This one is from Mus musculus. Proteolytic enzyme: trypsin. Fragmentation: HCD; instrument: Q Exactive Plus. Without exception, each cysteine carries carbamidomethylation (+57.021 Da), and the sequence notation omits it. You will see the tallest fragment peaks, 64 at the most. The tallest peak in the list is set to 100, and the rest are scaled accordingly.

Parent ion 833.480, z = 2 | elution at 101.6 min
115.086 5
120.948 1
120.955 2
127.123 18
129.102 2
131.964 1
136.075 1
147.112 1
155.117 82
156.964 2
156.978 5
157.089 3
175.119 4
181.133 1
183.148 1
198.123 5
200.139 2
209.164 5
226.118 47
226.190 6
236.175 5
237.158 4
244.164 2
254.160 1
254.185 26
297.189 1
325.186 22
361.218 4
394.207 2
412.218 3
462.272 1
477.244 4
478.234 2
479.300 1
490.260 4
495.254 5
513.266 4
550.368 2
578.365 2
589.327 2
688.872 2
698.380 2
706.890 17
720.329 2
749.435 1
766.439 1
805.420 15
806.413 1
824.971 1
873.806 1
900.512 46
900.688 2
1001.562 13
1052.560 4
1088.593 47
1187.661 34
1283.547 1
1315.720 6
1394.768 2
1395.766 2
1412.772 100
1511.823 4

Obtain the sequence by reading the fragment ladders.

A precursor at m/z 833.480 with charge 2+ means a neutral mass of 1664.945 Da.

Stepping through the y ions from the C-terminus, beginning from water plus a proton (19.018):
y1 175.119: +156.101 = R
y ion 361.218: +186.099 = tentatively W, or S + V, order unknown
y ion 490.260: +129.042 = E
y ion 589.327: +99.067 = V
y ion 900.512: +311.185 = a stretch of undetermined residues
y ion 1001.562: +101.050 = T
y ion 1088.593: +87.031 = S
y ion 1187.661: +99.068 = V
y ion 1315.720: +128.059 = Q
y ion 1412.772: +97.052 = P
Mass difference, last y ion to MH+: 253.18 = a stretch of undetermined residues

b ions, from the N-terminus, starting at a proton (1.007):
b1 155.117: +154.110 = K with the terminal +26.02
b2 254.185: +99.068 = V
b4 479.300: +225.115 = tentatively P + Q, order unknown
b5 578.365: +99.065 = V
b7 766.439: +188.074 = tentatively G + M, or S + T, order unknown

Putting the steps together: [Delta:H(2)C(2)]-KVPQVST{311.185}VE{186.099}R. This is not a full sequence.

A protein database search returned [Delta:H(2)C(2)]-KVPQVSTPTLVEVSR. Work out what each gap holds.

The gap of 311.185 is PTL, calculated 311.185.
The gap of 186.099 is VS, calculated 186.100.
The whole peptide comes to 1664.946 Da, against 1664.945 measured.

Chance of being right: 85%
Ion assignments:
a1	127.123
b1	155.117
y1	175.119
internal PQ-CO	198.123
internal PQ	226.118
a2	226.190
b2-H2O	236.175
b2-NH3	237.158
b2	254.185
internal VPQ	325.186
y3	361.218
internal PQVS	412.218
b4-NH3	462.272
b4	479.300
y4	490.260
internal PQVST	513.266
a5	550.368
b5	578.365
y5	589.327
y13-NH3^2	698.380
y13^2	706.890
b7	766.439
precursor-NH3^2	824.971
y8	900.512
y9	1001.562
y10	1088.593
y11	1187.661
y12	1315.720
y13-H2O	1394.768
y13-H2O isotope	1395.766
y13	1412.772